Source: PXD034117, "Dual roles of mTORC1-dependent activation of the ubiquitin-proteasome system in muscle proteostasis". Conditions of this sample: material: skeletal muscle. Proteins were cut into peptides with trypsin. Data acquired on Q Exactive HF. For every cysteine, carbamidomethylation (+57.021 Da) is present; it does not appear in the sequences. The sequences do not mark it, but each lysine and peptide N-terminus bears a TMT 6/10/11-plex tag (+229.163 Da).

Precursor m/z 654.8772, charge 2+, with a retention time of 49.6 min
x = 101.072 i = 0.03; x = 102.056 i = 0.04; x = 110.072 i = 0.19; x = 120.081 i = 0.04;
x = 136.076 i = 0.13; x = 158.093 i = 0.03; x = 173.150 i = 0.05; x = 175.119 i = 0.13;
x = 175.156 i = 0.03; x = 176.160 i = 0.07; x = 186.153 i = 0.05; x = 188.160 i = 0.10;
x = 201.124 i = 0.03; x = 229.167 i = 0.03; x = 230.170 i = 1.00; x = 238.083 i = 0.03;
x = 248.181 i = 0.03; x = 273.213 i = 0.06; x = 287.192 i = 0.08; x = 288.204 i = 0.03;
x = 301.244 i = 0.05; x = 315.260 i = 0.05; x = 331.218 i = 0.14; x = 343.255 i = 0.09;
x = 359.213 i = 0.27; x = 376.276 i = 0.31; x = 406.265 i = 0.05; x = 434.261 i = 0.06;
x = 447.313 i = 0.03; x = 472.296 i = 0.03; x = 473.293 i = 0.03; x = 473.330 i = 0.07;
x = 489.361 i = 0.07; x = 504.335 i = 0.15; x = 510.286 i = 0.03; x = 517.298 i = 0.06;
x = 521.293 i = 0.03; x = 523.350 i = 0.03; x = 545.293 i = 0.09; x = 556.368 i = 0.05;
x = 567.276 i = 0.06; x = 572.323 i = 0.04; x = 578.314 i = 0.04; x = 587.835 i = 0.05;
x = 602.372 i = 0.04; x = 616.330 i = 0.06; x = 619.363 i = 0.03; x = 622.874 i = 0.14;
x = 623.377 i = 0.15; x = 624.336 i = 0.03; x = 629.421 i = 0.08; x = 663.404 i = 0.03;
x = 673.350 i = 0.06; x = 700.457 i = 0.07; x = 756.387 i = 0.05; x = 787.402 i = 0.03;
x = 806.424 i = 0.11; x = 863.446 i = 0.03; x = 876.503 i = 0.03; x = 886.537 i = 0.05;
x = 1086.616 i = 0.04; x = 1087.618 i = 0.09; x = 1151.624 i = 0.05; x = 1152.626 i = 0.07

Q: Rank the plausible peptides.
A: EWAGM[Oxidation]LK (0.99)

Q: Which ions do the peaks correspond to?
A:
immonium E: 102.06
tag ion: 230.17
a1: 331.22
b1: 359.21
y1: 376.28
y2: 489.36
a2: 517.30
b2: 545.29
b3: 616.33
y3-NH3: 619.36
precursor-CH4SO^2+: 622.87
precursor-CH4SO^2+ 13C: 623.38
y4-CH4SO: 629.42
b4: 673.35
y5-CH4SO: 700.46
b5-CH4SO: 756.39
y6-CH4SO: 886.54

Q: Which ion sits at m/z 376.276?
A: The peak at m/z 376.276 belongs to y1, i.e. the last residue (K), charge 1+.

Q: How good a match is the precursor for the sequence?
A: theoretical_mz=654.8729; error=+6.5 ppm.

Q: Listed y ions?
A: y1 and y2.